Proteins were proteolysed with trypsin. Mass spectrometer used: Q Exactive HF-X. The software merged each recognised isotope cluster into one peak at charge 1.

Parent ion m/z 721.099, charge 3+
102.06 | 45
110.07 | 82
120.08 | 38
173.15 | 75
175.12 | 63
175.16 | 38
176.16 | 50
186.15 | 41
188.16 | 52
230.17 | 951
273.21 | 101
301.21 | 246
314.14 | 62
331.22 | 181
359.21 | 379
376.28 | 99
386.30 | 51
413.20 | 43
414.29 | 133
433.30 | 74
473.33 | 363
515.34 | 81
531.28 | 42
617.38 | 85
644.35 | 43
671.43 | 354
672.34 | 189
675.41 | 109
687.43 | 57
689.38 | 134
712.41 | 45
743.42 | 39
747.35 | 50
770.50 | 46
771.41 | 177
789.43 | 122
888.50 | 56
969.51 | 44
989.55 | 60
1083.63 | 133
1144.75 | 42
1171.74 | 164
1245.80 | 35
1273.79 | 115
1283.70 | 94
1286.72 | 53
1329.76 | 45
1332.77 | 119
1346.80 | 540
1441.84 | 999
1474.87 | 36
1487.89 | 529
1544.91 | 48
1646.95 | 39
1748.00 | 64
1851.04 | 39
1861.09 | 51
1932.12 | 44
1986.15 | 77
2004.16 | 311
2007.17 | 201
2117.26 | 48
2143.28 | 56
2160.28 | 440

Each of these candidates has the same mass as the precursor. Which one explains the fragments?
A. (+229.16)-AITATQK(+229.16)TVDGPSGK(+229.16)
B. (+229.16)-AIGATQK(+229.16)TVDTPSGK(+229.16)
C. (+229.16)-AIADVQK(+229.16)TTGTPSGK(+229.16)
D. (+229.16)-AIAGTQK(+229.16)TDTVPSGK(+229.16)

The answer is A, (+229.16)-AITATQK(+229.16)TVDGPSGK(+229.16). A count of matched b and y ions gives 18 for A, 8 for B, 8 for C and 8 for D.

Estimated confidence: high, 99%
Ion assignments:
y1	376.28
y2	433.30
y4	617.38
y6	789.43
y7	888.50
y8	989.55
y9	1346.80
y10	1474.87
y12	1646.95
y13	1748.00
y14	1861.09
b1	301.21
b2	414.29
b3	515.34
b5	687.43
b8	1273.79
b10	1487.89
b11	1544.91
a1	273.21
a2	386.30
a8	1245.80
tag ion	230.17